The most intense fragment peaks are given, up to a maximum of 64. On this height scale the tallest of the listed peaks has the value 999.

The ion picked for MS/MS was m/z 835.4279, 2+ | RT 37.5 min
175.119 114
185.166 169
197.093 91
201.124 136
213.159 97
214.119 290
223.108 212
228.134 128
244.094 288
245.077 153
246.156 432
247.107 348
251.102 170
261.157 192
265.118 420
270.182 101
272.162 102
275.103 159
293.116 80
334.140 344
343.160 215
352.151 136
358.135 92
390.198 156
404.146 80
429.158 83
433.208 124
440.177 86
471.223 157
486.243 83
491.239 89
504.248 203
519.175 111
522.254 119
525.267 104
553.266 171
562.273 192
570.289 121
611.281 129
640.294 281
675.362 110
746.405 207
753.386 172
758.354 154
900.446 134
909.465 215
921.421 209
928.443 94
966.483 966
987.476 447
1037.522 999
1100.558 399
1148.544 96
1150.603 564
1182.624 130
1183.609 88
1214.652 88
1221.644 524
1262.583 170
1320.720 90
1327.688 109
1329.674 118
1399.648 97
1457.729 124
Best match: VNENLISFLSYENK [99%]
Molecular formula: C75H116N18O25
Monoisotopic mass: 1668.8359 Da
Error: +3.2 ppm
Intensity explained: 24%
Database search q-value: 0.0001
Precursor neutral mass: 1668.841 Da
Order taken from the database: V1-N2, N4-L5, N13-K14
What each peak is:
175.119 114 none
185.166 169 none
197.093 91 b2-NH3+
201.124 136 none
213.159 97 none
214.119 290 b2+
223.108 212 none
228.134 128 none
244.094 288 none
245.077 153 none
246.156 432 none
247.107 348 none
251.102 170 none
261.157 192 y2+
265.118 420 none
270.182 101 none
272.162 102 none
275.103 159 none
293.116 80 none
334.140 344 none
343.160 215 b3+
352.151 136 none
358.135 92 int NEN
390.198 156 y3+
404.146 80 none
429.158 83 none
433.208 124 none
440.177 86 b4-NH3+
471.223 157 int NENL
486.243 83 none
491.239 89 none
504.248 203 none
519.175 111 none
522.254 119 none
525.267 104 none
553.266 171 y4+
562.273 192 none
570.289 121 b5+
611.281 129 none
640.294 281 y5+
675.362 110 none
746.405 207 none
753.386 172 y6+
758.354 154 none
900.446 134 y7+
909.465 215 none
921.421 209 none
928.443 94 none
966.483 966 none
987.476 447 y8+
1037.522 999 none
1100.558 399 y9+
1148.544 96 none
1150.603 564 none
1182.624 130 none
1183.609 88 none
1214.652 88 none
1221.644 524 none
1262.583 170 none
1320.720 90 none
1327.688 109 y11+
1329.674 118 none
1399.648 97 none
1457.729 124 none
Likely co-fragmented peptide: EYEDIINDLHNNLYFSYDAR [z=3] - y1+ 175.12, y2+ 246.16, y5+ 611.28, y9+ 1148.54, y10+ 1262.58, y11+ 1399.65

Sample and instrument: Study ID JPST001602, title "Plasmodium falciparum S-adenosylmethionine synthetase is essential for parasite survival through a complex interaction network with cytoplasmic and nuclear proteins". Sample details: organism: Plasmodium falciparum; strain: NF54; extract: streptavidin pull-down of biotinylated proteins; method: nanoLC-MS/MS Orbitrap Exploris 480 DDA positive mode. Proteins were cut into peptides with trypsin. Peptides were fragmented with HCD.